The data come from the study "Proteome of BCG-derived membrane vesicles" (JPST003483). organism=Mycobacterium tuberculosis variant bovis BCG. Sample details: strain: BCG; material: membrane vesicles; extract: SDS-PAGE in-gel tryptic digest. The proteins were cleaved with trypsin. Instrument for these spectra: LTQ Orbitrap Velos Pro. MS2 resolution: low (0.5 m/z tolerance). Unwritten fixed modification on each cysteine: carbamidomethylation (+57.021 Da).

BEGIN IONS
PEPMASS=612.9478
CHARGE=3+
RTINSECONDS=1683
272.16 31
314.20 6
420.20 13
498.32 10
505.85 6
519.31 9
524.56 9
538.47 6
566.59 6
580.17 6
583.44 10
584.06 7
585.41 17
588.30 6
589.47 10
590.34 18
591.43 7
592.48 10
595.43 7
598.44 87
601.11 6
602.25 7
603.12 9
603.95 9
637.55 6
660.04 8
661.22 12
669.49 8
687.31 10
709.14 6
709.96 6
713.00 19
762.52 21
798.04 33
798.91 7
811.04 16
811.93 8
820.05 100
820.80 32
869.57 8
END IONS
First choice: VVDVSDPGGPVTAAVSTGR with an iron(III) ion in place of three protons (+52.911 Da); the site is not settled
How sure: fairly confident
Protein: Type 1 encapsulin shell protein (enc, I6WZG6) | Location: 36-54 | Observed mass: 1835.822 Da
Interpreted peaks: 314.20 is b3 | 420.20 is y4 | 519.31 is y5 | 538.47 is b11++ | 585.41 is y13++ | 590.34 is y6 | 591.43 is y6 isotope | 660.04 is b14++ | 669.49 is y14++ | 713.00 is y15++ | 762.52 is y16++ or y8 | 811.04 is y17-H2O++ | 820.05 is y17++ | 869.57 is y18++